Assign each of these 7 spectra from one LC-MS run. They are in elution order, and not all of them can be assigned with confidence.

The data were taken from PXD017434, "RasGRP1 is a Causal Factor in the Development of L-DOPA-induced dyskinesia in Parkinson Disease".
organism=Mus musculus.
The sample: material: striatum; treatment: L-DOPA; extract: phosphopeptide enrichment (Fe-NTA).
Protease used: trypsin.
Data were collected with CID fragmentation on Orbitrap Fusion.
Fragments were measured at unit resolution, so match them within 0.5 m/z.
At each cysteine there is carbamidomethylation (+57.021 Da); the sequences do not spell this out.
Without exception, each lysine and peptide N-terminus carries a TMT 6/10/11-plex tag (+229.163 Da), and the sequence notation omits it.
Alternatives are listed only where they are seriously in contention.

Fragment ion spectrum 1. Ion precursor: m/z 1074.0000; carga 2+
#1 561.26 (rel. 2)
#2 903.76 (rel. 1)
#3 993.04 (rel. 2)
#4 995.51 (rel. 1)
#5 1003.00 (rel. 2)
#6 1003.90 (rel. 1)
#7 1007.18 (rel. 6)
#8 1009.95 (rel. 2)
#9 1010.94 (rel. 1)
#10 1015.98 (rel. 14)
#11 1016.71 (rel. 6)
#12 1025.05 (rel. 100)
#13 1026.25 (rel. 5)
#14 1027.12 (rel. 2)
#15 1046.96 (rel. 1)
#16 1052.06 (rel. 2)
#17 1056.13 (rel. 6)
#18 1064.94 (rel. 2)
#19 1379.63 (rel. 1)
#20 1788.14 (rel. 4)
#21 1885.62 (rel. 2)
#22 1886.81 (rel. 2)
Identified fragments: 561.26 (y5), 995.51 (b7-H2O), 1016.71 (b8-H3PO4), 1025.05 (prec-H3PO4++), 1064.94 (prec-H2O++), 1788.14 (b16-H3PO4), 1885.62 (b16), 1886.81 (b16 M+1)
Likeliest peptide: RQSS(+79.97)GSTTNVASTPSDSR
Assignment confidence: very low
Competing matches: RQS(+79.97)SGSTTNVASTPSDSR (very low)
Too few site-determining ions to place the modification firmly.

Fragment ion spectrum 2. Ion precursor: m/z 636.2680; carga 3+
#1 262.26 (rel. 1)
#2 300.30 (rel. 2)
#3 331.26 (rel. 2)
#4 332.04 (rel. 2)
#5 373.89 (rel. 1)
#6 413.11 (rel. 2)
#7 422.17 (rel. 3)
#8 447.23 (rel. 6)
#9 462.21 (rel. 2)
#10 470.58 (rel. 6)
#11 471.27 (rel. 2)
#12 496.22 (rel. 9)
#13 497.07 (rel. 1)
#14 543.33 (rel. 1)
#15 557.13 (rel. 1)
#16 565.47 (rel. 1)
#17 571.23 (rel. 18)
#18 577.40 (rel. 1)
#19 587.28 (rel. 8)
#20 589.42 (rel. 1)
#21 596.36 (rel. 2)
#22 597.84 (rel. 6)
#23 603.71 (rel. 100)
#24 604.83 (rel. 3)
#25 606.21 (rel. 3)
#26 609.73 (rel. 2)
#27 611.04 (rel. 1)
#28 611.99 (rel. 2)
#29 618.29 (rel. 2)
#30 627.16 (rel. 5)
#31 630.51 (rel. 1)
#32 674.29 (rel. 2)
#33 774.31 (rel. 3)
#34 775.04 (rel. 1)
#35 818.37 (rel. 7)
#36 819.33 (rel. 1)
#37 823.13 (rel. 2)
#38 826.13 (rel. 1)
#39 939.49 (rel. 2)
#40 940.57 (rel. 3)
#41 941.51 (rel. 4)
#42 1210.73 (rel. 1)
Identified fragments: 413.11 (b6-H3PO4++), 462.21 (y4), 496.22 (b7-H3PO4++), 603.71 (prec-H3PO4+++), 606.21 (y11++), 674.29 (b11-H3PO4++), 774.31 (b13-H3PO4++), 818.37 (y8), 819.33 (y8 M+1)
Likeliest peptide: S(+79.97)GSRPQS(+79.97)PSGDAESR
Assignment confidence: low
Competing matches: SGS(+79.97)RPQS(+79.97)PSGDAESR (low)
Too few site-determining ions to place the modification firmly.
Protein match: Kelch repeat and BTB domain-containing protein 11 (Kbtbd11, Q8BNW9)
Position in protein: 314-328
Organism: Mus musculus

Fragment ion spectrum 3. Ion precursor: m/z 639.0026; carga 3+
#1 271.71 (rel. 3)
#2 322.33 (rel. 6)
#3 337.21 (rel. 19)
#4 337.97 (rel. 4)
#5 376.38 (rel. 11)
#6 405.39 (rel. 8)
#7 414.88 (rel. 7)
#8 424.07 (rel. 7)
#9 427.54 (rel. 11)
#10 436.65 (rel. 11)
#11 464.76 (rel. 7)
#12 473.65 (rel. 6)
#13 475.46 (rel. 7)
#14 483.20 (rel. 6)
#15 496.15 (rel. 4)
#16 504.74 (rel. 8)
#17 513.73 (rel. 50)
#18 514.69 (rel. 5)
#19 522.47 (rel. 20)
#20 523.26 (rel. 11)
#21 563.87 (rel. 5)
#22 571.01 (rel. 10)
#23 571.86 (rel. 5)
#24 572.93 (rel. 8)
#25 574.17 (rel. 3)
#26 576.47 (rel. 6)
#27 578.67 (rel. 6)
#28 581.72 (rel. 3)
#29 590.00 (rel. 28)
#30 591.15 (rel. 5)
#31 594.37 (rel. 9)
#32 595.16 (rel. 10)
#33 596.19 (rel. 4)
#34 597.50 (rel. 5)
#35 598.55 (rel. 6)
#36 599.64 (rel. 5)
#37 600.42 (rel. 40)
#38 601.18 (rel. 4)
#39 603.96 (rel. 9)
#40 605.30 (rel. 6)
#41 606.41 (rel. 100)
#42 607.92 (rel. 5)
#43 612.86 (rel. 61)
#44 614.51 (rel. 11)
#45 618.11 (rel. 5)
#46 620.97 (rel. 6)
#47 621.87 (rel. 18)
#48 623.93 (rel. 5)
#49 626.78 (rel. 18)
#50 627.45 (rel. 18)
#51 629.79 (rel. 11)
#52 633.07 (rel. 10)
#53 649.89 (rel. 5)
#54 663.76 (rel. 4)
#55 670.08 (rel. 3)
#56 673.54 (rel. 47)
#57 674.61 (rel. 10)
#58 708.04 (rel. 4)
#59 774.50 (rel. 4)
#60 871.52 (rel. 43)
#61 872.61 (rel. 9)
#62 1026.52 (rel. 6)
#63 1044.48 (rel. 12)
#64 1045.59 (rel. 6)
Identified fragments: 271.71 (b3-H3PO4++), 322.33 (b4-H3PO4++), 337.21 (y4++), 376.38 (y1), 427.54 (y6-H2O++), 436.65 (y6++), 475.46 (y2), 513.73 (b7-H2O++), 522.47 (b8-H3PO4++), 572.93 (b9-H3PO4++), 576.47 (y3), 606.41 (prec-H3PO4+++), 612.86 (b9-H2O++), 633.07 (prec-H2O+++), 673.54 (y4), 674.61 (y4 M+1), 774.50 (y5), 871.52 (y6), 872.61 (y6 M+1), 1026.52 (b7-H2O), 1044.48 (b7), 1045.59 (b7 M+1)
Likeliest peptide: RS(+79.97)STSSEPTPTVK
Assignment confidence: moderate
Competing matches: RSS(+79.97)TSSEPTPTVK (very low)
Too few site-determining ions to place the modification firmly.
Protein match: Cytospin-A (Specc1l, Q2KN98)
Position in protein: 831-843
Organism: Mus musculus

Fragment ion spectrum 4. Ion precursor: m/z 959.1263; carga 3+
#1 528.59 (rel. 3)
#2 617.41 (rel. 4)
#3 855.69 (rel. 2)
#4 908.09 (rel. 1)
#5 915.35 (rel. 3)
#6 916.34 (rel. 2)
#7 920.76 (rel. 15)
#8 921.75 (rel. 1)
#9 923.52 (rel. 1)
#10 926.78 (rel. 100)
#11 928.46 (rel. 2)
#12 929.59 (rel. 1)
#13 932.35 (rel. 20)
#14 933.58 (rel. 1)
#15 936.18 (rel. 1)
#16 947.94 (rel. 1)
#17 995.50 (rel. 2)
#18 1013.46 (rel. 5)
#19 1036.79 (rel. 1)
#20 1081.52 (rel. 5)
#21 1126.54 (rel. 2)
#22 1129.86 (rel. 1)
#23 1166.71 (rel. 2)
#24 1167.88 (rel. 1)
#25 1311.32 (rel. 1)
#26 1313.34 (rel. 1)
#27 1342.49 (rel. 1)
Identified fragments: 617.41 (y3), 915.35 (b7-H3PO4), 916.34 (b7-H3PO4 M+1), 926.78 (prec-H3PO4+++), 932.35 (y6 or y14++), 1013.46 (b7)
Likeliest peptide: TQS(+79.97)SGQDGRPQEEPHAEDLQK
Assignment confidence: low
Competing matches: TQSS(+79.97)GQDGRPQEEPHAEDLQK (very low); T(+79.97)QSSGQDGRPQEEPHAEDLQK (very low)
Too few site-determining ions to place the modification firmly.
Protein match: Phosphatidylinositol 4-phosphate 5-kinase type-1 gamma (Pip5k1c, O70161)
Position in protein: 552-572
Organism: Mus musculus

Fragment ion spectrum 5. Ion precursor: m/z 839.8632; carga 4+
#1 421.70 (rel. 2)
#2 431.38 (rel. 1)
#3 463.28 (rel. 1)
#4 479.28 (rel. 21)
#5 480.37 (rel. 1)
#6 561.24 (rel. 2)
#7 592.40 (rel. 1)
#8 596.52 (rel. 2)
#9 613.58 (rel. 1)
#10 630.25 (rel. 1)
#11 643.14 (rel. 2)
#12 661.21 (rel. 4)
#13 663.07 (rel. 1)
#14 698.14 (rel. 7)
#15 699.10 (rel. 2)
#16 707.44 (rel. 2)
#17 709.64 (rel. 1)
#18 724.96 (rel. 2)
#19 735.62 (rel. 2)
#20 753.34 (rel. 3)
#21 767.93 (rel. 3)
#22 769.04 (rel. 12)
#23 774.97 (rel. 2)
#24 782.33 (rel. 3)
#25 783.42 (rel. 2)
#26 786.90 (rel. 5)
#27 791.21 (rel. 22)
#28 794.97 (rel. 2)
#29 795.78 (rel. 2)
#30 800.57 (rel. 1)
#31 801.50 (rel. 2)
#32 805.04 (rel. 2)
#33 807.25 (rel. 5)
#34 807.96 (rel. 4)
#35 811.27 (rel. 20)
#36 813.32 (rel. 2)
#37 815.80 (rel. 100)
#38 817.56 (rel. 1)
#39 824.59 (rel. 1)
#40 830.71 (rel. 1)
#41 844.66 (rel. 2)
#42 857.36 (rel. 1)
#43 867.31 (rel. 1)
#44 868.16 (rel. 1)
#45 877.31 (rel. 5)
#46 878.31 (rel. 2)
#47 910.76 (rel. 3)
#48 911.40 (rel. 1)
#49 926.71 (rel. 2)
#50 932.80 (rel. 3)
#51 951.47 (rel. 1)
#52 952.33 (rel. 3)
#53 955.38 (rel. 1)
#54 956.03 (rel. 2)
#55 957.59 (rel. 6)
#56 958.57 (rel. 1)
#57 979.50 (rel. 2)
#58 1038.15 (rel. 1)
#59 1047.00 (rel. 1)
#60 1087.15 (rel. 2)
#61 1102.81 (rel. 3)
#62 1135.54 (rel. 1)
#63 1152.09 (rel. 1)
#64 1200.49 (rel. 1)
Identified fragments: 479.28 (y6++), 561.24 (b3), 698.14 (y16+++), 769.04 (b11++ or y18+++), 807.96 (y12-H2O++), 811.27 (b5-H2O), 815.80 (prec-H3PO4++++), 957.59 (y6), 958.57 (y6 M+1), 1087.15 (b18-H3PO4++)
Likeliest peptide: DTDS(+79.97)TGS(+79.97)PDRDGMQPSPHEPPYHSK
Assignment confidence: low
Competing matches: DTDS(+79.97)T(+79.97)GSPDRDGMQPSPHEPPYHSK (very low); DTDST(+79.97)GS(+79.97)PDRDGMQPSPHEPPYHSK (very low); DTDS(+79.97)TGSPDRDGMQPS(+79.97)PHEPPYHSK (very low)
Too few site-determining ions to place the modification firmly.

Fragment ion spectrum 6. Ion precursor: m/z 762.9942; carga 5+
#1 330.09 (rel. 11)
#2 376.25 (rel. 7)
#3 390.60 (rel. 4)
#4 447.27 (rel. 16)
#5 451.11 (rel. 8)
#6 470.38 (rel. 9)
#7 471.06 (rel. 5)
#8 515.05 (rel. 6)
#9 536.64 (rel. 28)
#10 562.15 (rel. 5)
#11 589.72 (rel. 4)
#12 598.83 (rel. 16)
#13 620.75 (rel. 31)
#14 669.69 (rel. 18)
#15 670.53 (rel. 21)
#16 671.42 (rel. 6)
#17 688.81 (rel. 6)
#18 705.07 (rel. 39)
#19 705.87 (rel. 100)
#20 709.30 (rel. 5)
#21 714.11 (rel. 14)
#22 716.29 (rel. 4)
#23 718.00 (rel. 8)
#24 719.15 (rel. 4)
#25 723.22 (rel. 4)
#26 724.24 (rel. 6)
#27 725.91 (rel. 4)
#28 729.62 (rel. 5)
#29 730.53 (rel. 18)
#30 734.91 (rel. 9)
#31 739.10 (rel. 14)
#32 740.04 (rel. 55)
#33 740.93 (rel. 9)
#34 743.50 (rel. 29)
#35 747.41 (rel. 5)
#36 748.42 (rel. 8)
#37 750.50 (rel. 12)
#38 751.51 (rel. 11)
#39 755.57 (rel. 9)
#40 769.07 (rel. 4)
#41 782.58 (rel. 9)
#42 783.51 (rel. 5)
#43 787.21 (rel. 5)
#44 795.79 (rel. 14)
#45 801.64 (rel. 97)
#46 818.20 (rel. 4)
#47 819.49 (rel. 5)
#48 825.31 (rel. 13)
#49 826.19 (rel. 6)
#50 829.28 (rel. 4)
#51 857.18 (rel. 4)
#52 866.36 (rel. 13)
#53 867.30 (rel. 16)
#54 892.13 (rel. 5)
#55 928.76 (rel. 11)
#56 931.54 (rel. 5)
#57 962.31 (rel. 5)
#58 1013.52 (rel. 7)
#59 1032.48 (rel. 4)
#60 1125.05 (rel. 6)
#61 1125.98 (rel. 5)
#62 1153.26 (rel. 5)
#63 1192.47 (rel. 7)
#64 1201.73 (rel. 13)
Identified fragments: 330.09 (b2++ or y4++), 376.25 (y1), 536.64 (b7++), 598.83 (y9++), 620.75 (b9++), 705.87 (b11++), 743.50 (prec-H3PO4^5), 782.58 (b13++), 801.64 (y21+++), 825.31 (y22+++), 1201.73 (y21++)
Likeliest peptide: KAEAAAAPAVAPGPAQPGHVS(+79.97)PTPATTS(+79.97)PGEK
Assignment confidence: low
Competing matches: KAEAAAAPAVAPGPAQPGHVSPT(+79.97)PATTS(+79.97)PGEK (very low)
Too few site-determining ions to place the modification firmly.

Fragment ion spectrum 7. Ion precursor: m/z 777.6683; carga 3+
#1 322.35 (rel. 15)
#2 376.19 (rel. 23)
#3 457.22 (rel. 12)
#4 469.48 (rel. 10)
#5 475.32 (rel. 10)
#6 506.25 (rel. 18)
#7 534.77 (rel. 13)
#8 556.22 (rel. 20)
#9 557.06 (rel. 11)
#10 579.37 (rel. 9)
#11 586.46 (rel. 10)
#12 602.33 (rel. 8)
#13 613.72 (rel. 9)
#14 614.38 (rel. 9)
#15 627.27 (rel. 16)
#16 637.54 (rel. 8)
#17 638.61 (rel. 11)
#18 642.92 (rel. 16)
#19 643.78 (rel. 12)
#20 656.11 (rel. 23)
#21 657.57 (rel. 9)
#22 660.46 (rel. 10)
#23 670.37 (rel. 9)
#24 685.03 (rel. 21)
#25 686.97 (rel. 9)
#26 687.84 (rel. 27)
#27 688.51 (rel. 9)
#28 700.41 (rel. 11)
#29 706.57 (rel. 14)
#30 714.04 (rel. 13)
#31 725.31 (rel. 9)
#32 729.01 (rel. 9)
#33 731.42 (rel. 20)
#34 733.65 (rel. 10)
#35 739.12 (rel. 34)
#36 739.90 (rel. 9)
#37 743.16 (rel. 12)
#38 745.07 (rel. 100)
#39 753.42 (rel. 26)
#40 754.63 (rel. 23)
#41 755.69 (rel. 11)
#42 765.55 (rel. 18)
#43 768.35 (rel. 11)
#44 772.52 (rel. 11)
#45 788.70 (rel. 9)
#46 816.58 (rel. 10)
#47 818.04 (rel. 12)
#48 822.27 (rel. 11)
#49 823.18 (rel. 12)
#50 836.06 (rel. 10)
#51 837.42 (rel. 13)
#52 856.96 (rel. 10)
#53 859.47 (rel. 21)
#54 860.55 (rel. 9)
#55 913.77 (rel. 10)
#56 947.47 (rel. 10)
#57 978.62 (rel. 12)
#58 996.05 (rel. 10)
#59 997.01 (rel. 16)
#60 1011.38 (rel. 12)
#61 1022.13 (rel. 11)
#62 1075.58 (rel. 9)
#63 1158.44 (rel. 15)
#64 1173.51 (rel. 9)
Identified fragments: 322.35 (y2 or y5++), 556.22 (y4), 614.38 (b9-H3PO4++), 725.31 (b4), 731.42 (b11-H3PO4++), 745.07 (prec-H3PO4+++), 753.42 (y12++), 772.52 (y6), 859.47 (y7), 1011.38 (b7), 1158.44 (b8), 1173.51 (y9)
Likeliest peptide: S(+79.97)QSLTNAFS(+79.97)FSESSFFR
Assignment confidence: low
Competing matches: SQS(+79.97)LTNAFS(+79.97)FSESSFFR (very low); SQSLT(+79.97)NAFS(+79.97)FSESSFFR (very low)
Too few site-determining ions to place the modification firmly.
Protein match: Synapsin-2 (Syn2, Q64332)
Position in protein: 544-560
Organism: Mus musculus